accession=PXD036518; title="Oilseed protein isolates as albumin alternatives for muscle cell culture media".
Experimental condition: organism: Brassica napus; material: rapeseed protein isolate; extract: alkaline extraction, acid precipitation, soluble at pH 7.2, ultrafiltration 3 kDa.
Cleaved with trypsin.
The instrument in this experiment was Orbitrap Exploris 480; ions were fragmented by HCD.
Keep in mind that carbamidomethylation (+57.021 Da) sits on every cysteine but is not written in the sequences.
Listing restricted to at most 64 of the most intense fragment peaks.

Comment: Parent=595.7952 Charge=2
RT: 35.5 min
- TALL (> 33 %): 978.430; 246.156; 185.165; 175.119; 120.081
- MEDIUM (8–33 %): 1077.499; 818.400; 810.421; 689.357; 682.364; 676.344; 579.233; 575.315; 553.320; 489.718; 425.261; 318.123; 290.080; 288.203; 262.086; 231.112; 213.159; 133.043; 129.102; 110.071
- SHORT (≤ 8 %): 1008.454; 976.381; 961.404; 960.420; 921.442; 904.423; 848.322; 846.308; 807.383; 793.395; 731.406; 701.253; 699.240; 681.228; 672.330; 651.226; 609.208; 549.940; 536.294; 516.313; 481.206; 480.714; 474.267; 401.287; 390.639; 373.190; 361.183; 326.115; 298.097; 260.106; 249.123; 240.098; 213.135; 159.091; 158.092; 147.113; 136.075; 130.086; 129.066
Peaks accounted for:
175.12: y1 +R
246.16: y2 +A
361.18: y3 +D
474.27: y4 +L
575.32: y5 +T
689.36: y6 +N
818.40: y7 +E
978.43: y8 +C
489.72: y8++
1077.50: y9 +V
213.16: b2 +IV
373.19: b3 +C
158.09: y1-NH3
672.33: y6-NH3
960.42: y8-H2O
961.40: y8-NH3
480.71: y8-H2O++
481.21: y8-NH3++
185.17: a2
260.11: int. VC
262.09: int. CE-CO
290.08: int. CE
133.04: immonium C(cam)
Putative peptide: IVCENTLDAR
Reliability: firm
Modifications: only the fixed ones
Chemical formula: C48H83N15O18S
Monoisotopic mass: 1189.5761 Da
Cleavages seen: 9 of 9
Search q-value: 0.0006
Precursor neutral mass: 1189.576 Da
Residues the ladder does not order: none
Probably co-isolated: HCHSEESNMCDLLR, 3+, precursor 596.58. Ions: y2 288.20, b2 298.10, y3 401.29, y4 516.31, b5 651.23, y5 676.34, y6 807.38, y8 1008.45